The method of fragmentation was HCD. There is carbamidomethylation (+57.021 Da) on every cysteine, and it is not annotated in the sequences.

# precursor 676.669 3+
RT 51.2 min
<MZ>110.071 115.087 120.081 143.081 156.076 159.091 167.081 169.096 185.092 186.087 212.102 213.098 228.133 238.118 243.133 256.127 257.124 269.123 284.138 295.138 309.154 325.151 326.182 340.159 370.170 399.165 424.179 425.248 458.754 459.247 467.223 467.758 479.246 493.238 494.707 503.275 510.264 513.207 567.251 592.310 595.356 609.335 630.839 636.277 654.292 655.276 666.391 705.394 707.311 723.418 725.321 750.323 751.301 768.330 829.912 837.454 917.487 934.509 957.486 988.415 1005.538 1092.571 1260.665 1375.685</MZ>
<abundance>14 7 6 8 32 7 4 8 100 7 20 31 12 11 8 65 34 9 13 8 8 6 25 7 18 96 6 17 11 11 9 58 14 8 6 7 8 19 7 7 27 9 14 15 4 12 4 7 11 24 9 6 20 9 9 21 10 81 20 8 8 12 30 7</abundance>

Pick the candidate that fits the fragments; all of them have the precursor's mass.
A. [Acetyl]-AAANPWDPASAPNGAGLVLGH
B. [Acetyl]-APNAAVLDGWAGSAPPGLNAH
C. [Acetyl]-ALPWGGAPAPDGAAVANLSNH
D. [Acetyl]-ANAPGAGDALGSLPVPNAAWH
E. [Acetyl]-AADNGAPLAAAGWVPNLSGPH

Candidate A.

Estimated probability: 99%
Peak labels: 110.07 imm. H, 115.09 int AA-CO, 143.08 int AA, 156.08 y1, 159.09 imm. W, 167.08 b2-H2O, 169.10 int PA, 185.09 b2, 186.09 int AN, 212.10 int NP, 213.10 y2, 228.13 a3, 238.12 b3-H2O, 256.13 b3, 257.12 int AAN, 269.12 int PNG, 284.14 int PW, 326.18 y3, 340.16 int APNG, 370.17 b4, 399.17 int PWD, 425.25 y4, 459.25 y10-NH3²⁺, 467.22 b5, 467.76 y10²⁺, 503.28 y11²⁺, 510.26 int PNGAGL, 513.21 int NPWD, 567.25 int PWDPA, 595.36 y6, 630.84 y14²⁺, 636.28 b6-NH3, 666.39 y7, 723.42 y8, 750.32 b7-H2O, 751.30 b7-NH3, 768.33 b7, 829.91 y17²⁺, 837.45 y9, 917.49 y10-NH3, 934.51 y10, 1005.54 y11, 1092.57 y12, 1260.67 y14, 1375.69 y15